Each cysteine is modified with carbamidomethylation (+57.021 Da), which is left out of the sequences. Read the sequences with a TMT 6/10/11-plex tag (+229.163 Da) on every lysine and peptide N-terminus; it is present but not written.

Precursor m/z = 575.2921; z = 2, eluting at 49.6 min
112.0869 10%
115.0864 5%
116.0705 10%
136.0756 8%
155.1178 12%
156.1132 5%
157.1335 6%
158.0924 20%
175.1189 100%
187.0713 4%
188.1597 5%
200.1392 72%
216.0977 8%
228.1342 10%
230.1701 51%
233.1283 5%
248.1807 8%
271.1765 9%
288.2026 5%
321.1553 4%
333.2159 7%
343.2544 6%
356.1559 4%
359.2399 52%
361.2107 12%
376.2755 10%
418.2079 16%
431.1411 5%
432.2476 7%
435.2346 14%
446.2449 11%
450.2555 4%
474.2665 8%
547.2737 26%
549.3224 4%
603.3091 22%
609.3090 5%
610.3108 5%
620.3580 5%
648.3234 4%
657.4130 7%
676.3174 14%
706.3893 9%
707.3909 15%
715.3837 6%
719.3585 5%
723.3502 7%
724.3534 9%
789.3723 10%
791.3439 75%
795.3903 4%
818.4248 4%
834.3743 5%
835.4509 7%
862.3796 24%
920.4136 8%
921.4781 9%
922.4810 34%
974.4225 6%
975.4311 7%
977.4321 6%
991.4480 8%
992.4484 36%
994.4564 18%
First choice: MADEDALR
Estimated confidence: almost certain, 99%
Alternative assignments: none
Modified residues: only the fixed ones; Precursor error: -0.2 ppm; Explained intensity: 50%; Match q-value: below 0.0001; Source protein: E3 ubiquitin-protein ligase BRE1A (RNF20, Q5VTR2); Organism: Homo sapiens; Neutral mass: 1148.570 Da; Order not shown by the fragments: none
Fragment ions: 112.0869 immonium R-NH3, 158.0924 y1-NH3, 175.1189 y1, 187.0713 internal AD, 230.1701 cleaved tag, 271.1765 y2-NH3, 288.2026 y2, 333.2159 a1, 359.2399 y3, 361.2107 b1, 431.1411 internal ADED, 432.2476 b2, 474.2665 y4, 547.2737 b3, 603.3091 y5, 648.3234 a4, 676.3174 b4, 789.3723 y7, 791.3439 b5, 862.3796 b6

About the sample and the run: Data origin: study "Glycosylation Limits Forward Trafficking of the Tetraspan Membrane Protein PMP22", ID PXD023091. organism=Homo sapiens. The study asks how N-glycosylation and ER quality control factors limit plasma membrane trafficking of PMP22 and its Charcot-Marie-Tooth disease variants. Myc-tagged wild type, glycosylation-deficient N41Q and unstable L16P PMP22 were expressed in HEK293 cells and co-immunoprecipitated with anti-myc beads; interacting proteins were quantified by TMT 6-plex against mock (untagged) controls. The peptides come from proteins digested with trypsin. Ions fragmented via HCD.